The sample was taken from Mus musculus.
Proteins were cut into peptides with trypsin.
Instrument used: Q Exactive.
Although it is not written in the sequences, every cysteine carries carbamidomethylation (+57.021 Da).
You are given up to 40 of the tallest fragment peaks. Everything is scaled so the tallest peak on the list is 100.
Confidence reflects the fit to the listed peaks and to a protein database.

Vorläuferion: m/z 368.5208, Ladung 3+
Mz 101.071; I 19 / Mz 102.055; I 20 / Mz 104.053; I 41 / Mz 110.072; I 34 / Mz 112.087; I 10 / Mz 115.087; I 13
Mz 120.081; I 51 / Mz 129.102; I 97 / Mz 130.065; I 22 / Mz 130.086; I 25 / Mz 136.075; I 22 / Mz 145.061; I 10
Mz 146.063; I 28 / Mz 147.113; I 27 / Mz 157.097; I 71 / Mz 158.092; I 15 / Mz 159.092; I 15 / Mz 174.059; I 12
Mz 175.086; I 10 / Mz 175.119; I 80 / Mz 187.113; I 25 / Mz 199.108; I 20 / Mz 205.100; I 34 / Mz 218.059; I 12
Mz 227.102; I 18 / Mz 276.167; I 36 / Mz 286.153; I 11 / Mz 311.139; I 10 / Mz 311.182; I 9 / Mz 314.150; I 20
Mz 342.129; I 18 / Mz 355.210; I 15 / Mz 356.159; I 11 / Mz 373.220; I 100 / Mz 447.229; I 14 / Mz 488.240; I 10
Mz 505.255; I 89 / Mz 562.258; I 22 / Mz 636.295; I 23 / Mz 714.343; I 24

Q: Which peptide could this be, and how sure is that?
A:
  NFKPEDPTR - 0.99

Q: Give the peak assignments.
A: 175.12 y1 | 276.17 y2 | 373.22 y3 | 187.11 y3^2 | 714.34 y6 | 158.09 y1-NH3 | 355.21 y3-H2O | 342.13 int(PED) | 102.06 Imm-E | 112.09 Imm-R-NH3 | 120.08 Imm-F

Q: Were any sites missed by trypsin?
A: None were missed.

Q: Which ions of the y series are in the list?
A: y1, y2, y3 and y6.

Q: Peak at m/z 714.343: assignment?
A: The ion at m/z 714.343 is y6, corresponding to the last 6 residues (PEDPTR), charge 1+.

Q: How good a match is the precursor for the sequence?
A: We calculate m/z 368.5209, so the error is -0.1 ppm.